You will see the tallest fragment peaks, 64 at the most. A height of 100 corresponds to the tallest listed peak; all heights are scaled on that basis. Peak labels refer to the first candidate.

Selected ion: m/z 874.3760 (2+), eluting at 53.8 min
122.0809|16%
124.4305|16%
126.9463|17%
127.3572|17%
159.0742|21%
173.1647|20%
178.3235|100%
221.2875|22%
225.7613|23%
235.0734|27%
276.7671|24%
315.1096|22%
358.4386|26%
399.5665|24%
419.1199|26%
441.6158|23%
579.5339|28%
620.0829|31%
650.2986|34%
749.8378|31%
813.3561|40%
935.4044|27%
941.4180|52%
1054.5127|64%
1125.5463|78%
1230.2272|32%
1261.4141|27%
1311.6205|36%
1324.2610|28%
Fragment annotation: b2+ at 235.0734 | b4-H2O+ at 419.1199 | y6+ at 650.2986 | y7+ at 813.3561 | b8+ at 935.4044 | y8+ at 941.4180 | y9+ at 1054.5127 | y10+ at 1125.5463 | y11+ at 1311.6205
Likeliest peptide: SM(+15.99)DSWALQYTADESK [almost certain, 99%]
Modified residues: oxidation on M2; Chemical formula: C74H110N18O29S; Calculated monoisotopic mass: 1746.7407 Da; Precursor mass error: -1.8 ppm; Cleavages seen: 7 of 14; Source protein: Eukaryotic translation initiation factor 2A (FGENESH: predicted gene_2.535, A0A0K3CAE2); Protein positions: 126-140; Taxon: Rhodotorula toruloides; Order not fixed by the main ion series: S1-M2, D3-S4, T10-K15

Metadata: Organisms in this study: Yarrowia lipolytica and Rhodotorula toruloides. Sample details: strain: IFO0880; material: cells; method: label-free data-dependent acquisition, Orbitrap Fusion Lumos. The digest was prepared with trypsin. Fragmentation technique: HCD.